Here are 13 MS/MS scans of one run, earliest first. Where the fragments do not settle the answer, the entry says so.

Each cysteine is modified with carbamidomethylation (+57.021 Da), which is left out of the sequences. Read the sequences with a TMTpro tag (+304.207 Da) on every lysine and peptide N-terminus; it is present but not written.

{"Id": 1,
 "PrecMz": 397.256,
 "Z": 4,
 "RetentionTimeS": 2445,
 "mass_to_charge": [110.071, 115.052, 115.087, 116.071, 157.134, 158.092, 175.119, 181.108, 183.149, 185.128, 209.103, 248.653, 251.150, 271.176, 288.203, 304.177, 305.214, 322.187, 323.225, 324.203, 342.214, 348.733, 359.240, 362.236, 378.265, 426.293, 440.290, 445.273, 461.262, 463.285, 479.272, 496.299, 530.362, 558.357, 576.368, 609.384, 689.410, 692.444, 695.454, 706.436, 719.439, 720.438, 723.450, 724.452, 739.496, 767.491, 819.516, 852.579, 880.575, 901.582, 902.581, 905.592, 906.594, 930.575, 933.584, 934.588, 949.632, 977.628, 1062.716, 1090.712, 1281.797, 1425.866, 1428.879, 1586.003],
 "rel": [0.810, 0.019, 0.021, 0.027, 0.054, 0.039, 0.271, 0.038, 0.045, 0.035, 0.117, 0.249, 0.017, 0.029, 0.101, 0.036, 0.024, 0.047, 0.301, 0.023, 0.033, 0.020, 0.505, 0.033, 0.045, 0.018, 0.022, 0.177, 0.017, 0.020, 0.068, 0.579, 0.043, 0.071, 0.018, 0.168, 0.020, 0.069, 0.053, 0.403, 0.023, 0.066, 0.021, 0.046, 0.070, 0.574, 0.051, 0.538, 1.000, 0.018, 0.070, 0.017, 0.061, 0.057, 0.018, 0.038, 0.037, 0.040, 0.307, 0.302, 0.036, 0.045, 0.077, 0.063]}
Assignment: unidentified

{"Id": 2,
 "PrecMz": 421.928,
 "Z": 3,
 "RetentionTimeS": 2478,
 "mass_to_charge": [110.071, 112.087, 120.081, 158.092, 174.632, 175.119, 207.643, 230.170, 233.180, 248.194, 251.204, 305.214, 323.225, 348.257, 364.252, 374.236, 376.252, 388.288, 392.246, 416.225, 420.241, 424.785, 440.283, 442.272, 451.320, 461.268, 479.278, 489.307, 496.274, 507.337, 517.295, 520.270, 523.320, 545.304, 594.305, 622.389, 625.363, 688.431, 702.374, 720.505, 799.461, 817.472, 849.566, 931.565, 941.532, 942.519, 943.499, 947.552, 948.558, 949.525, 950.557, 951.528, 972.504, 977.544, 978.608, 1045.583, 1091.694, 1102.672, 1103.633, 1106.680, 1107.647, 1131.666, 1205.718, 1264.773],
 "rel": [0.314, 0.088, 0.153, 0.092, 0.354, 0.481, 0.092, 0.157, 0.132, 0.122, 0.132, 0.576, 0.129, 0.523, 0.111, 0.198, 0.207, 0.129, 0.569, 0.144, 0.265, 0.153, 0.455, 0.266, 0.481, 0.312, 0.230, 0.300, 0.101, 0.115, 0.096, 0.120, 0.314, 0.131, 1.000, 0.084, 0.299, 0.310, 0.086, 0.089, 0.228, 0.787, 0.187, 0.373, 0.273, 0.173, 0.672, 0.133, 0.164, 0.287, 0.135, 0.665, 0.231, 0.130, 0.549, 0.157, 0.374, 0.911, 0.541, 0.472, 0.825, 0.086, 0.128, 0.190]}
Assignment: unknown

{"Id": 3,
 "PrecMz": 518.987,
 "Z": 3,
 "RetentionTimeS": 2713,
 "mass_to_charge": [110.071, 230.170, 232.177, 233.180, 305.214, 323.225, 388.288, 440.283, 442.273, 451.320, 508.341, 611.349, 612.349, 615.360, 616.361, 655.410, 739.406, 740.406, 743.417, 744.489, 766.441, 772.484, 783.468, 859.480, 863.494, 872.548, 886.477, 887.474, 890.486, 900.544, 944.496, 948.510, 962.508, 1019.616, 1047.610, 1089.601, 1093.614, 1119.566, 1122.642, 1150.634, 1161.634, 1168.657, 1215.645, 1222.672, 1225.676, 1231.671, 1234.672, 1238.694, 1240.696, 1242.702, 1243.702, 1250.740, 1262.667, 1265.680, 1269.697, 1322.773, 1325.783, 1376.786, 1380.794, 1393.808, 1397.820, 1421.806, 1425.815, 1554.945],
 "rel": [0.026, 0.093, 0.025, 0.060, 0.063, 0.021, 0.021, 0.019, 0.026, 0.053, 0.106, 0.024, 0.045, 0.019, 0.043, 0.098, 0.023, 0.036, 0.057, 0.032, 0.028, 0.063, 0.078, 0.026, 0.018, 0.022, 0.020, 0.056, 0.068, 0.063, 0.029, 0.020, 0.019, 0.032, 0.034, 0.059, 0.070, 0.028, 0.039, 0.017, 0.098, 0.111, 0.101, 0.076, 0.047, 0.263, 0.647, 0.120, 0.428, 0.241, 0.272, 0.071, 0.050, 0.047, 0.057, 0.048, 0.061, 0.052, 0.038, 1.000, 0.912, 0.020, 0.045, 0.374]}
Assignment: unidentified

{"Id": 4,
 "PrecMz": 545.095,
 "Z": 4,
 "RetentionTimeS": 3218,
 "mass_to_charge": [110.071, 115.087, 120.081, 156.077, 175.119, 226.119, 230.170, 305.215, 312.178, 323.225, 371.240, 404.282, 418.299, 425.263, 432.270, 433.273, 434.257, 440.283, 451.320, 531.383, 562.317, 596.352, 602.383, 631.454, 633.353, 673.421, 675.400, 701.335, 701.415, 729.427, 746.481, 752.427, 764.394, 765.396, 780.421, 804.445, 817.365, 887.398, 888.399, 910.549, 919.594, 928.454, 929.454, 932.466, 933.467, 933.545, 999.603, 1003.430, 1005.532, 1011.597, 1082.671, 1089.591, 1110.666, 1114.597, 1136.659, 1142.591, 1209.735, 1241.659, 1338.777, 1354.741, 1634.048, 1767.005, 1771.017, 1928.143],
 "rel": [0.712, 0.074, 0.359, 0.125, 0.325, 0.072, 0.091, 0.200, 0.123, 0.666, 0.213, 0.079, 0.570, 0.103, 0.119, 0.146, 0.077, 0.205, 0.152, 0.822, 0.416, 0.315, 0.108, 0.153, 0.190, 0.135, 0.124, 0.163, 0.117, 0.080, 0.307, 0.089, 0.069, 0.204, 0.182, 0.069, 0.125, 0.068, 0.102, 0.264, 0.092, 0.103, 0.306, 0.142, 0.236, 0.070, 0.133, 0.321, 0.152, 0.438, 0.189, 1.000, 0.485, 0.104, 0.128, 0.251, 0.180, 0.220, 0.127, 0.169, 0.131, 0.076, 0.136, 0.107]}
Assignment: none found

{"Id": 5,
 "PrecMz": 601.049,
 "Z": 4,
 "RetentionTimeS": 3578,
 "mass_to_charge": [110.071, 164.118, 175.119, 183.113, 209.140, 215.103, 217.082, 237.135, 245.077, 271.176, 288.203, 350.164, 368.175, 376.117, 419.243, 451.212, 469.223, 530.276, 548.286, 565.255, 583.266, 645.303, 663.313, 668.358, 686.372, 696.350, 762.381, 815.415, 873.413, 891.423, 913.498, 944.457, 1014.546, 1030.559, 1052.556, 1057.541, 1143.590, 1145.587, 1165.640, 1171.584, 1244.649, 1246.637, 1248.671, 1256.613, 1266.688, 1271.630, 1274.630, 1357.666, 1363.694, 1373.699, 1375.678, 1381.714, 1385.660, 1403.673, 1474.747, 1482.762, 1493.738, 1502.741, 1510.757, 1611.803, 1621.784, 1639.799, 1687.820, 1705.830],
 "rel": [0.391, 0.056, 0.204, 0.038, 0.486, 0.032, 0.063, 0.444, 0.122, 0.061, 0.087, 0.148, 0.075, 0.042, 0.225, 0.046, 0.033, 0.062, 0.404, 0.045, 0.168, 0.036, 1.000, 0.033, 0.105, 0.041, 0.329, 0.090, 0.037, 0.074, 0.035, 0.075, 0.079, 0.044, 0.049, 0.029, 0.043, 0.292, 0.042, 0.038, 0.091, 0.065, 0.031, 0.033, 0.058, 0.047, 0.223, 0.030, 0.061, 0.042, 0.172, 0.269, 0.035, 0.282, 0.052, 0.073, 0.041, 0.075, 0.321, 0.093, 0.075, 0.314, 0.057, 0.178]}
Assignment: none found

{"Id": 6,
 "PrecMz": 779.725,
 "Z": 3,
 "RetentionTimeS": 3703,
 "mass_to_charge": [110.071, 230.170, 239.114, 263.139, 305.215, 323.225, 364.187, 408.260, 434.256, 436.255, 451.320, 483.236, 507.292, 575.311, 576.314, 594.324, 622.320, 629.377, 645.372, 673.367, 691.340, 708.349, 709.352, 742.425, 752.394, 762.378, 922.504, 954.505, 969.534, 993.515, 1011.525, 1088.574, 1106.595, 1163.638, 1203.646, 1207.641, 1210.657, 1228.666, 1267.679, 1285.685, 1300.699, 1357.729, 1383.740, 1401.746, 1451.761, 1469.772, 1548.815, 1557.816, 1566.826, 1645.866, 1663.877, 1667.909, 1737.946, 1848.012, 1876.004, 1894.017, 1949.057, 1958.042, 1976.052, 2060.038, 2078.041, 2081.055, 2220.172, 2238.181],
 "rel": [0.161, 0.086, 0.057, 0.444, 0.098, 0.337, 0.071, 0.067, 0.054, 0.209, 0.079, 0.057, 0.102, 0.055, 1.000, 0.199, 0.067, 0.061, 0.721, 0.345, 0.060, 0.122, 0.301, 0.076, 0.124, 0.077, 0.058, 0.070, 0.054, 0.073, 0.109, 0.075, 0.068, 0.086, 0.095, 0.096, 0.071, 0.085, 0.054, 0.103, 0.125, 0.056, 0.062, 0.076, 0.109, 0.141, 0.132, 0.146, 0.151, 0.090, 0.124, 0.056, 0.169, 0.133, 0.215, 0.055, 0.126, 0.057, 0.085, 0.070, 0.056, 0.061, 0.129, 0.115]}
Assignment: not identified

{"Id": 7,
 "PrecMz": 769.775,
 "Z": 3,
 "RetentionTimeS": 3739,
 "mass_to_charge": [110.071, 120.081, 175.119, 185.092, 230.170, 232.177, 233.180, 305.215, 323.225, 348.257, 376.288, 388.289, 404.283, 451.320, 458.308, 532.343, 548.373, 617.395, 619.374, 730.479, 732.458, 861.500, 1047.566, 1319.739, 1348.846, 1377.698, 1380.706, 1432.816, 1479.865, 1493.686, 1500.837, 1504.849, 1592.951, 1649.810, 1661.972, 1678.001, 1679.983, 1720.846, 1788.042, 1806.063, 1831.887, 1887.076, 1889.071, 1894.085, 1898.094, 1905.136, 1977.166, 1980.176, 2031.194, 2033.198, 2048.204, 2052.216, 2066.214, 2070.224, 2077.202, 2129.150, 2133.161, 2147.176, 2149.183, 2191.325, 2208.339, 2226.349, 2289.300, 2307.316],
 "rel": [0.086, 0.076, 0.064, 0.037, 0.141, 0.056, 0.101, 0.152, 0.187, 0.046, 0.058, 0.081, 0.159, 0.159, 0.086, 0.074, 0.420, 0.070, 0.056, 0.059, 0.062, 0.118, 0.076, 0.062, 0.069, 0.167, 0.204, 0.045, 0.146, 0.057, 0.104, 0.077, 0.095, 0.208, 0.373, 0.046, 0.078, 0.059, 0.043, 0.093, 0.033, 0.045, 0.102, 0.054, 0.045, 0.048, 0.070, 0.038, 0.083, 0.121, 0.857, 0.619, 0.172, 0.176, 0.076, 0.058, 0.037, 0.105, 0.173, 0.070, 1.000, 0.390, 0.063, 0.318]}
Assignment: none found

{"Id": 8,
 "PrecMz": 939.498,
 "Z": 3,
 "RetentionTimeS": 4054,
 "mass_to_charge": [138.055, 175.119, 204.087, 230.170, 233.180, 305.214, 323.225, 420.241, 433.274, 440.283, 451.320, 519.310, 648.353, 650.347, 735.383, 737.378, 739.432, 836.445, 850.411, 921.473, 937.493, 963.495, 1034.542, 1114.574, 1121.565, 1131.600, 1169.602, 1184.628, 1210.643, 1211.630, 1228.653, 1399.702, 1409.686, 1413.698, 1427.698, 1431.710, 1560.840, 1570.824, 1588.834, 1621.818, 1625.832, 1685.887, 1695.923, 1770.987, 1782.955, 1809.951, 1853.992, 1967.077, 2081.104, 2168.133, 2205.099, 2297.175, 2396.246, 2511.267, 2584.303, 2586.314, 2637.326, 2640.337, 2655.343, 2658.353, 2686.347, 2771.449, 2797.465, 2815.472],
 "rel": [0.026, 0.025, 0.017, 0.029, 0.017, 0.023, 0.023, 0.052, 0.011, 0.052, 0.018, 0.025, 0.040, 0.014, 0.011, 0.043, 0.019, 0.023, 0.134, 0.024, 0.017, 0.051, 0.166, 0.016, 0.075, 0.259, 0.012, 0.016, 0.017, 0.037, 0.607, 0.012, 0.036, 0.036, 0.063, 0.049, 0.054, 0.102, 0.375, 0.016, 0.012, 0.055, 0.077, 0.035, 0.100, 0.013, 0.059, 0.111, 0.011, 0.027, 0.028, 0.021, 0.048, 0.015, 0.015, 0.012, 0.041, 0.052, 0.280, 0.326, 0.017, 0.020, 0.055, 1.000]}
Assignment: unidentified

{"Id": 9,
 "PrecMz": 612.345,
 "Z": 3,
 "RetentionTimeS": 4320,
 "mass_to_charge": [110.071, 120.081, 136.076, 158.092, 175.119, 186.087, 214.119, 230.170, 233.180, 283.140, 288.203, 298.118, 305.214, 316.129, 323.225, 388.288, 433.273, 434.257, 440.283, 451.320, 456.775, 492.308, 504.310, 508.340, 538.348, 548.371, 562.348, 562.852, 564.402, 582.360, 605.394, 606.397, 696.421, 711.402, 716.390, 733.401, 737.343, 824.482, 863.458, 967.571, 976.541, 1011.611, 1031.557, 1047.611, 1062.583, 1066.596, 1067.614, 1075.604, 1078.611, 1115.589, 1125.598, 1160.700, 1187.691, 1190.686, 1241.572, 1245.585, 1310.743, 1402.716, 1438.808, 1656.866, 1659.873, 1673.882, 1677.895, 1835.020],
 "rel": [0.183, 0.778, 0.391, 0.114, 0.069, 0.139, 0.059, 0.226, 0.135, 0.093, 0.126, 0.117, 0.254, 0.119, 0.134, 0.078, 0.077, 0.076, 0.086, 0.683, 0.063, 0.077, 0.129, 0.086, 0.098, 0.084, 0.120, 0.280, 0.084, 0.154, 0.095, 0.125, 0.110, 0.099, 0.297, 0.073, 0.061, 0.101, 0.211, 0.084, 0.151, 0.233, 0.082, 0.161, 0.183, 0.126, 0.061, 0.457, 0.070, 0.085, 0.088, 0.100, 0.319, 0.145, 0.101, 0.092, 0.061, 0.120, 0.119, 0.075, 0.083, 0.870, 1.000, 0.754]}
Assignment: none found

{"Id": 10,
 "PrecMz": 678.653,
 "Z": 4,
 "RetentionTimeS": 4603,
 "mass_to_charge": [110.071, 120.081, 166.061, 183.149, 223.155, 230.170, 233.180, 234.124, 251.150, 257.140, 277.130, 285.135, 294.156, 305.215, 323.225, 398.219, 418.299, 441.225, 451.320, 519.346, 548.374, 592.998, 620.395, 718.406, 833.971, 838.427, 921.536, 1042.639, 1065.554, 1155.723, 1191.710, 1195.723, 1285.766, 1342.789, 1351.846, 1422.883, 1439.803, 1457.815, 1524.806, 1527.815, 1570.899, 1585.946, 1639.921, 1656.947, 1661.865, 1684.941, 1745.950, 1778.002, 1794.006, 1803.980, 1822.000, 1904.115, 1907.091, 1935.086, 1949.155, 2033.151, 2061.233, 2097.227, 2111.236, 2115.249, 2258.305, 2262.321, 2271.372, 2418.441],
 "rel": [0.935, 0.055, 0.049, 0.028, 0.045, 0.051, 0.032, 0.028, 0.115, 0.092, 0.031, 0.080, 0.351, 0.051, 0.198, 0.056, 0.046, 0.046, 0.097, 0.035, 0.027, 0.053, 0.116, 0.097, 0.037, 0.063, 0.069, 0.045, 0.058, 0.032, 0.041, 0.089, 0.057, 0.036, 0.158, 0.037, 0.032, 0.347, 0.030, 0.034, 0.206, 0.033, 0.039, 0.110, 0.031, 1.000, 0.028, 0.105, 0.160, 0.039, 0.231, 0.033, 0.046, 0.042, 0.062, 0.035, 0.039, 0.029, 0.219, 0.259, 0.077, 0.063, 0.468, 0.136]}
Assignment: no confident match

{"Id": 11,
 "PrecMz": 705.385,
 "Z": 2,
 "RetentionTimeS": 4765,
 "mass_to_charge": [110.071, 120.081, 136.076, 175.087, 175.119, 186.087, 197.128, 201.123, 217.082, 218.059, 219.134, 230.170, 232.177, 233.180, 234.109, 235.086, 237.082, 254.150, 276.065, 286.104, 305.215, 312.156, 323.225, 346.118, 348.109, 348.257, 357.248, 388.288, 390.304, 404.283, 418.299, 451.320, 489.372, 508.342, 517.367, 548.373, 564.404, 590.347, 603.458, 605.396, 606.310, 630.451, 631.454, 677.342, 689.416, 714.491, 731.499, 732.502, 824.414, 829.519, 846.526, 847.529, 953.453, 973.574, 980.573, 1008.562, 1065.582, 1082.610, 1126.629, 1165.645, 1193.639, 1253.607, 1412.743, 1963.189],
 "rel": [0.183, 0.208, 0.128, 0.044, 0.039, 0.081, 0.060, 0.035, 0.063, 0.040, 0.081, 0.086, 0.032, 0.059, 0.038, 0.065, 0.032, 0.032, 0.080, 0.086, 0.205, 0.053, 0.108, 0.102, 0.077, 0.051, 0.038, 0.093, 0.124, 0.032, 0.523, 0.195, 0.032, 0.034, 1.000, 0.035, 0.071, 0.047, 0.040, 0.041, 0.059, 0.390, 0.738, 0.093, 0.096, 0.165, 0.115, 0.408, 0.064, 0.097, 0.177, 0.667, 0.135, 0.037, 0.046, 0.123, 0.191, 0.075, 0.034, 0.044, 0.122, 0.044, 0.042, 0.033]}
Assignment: IVITDCGQLS
Probability correct: 0.70
Could also be: anything else, probability 0.30
Fragment matches:
y2-H2O: 201.123
y2: 219.134
tag ion: 305.215
int CGQ: 346.118
a1: 390.304
b1: 418.299
a2: 489.372
b2: 517.367
b3: 630.451
b4: 731.499
b5: 846.526

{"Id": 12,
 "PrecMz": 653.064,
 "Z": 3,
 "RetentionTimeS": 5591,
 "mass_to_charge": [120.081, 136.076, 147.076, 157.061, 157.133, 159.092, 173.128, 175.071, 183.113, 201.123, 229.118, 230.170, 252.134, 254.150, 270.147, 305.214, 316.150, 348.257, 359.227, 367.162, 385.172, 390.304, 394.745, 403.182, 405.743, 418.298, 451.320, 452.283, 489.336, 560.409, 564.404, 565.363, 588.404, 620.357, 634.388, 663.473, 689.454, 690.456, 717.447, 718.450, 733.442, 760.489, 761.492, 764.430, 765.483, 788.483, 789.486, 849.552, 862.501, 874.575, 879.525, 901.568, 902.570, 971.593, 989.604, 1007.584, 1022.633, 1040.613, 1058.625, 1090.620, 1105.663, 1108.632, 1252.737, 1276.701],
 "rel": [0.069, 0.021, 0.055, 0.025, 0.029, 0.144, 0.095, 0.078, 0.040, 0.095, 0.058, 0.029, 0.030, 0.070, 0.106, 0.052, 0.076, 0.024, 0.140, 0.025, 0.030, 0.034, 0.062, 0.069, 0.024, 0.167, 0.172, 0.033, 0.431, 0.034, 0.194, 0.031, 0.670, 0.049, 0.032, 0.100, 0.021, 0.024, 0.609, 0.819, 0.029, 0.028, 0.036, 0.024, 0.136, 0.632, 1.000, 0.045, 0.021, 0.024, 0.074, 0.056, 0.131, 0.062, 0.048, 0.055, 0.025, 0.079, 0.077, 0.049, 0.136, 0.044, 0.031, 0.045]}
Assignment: FTVLNQTWVLK
Probability correct: 0.99
Modifications: only the fixed ones | Elemental formula: C81[13C]14H151N17[15N]4O22 | Stretches of unproven order: T2-L4
Fragment matches:
immonium F: 120.081
immonium W: 159.092
tag ion: 305.214
y1: 451.320
b1: 452.283
y2: 564.404
b3-H2O: 634.388
y3: 663.473
b4: 765.483
y4: 849.552
b5-NH3: 862.501
b5: 879.525
b6: 1007.584
b7-H2O: 1090.620
b7: 1108.632
b8-H2O: 1276.701

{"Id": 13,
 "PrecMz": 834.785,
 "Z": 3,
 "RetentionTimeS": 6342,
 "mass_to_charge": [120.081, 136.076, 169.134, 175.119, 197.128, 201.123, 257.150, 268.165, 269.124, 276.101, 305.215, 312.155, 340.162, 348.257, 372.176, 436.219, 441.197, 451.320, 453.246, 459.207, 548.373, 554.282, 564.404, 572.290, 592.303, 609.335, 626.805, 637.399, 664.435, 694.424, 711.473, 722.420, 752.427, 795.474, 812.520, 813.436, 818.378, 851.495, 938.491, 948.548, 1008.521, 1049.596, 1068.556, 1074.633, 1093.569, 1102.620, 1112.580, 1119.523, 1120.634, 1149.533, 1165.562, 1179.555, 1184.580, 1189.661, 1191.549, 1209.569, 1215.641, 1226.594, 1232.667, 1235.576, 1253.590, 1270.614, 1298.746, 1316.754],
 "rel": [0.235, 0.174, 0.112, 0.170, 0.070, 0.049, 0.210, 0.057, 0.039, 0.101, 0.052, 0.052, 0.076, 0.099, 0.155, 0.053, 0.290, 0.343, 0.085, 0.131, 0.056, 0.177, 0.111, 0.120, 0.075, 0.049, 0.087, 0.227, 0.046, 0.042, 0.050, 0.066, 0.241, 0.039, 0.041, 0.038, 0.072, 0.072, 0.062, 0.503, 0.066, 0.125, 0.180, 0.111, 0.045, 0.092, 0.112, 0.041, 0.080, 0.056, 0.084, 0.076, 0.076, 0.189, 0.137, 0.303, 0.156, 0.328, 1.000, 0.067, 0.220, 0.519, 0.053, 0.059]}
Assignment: unknown

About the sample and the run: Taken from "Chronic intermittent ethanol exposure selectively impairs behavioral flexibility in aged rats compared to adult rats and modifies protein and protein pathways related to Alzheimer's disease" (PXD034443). The sample under study is from Rattus norvegicus. Enzymatic digestion was performed using trypsin. Acquired on Q Exactive HF.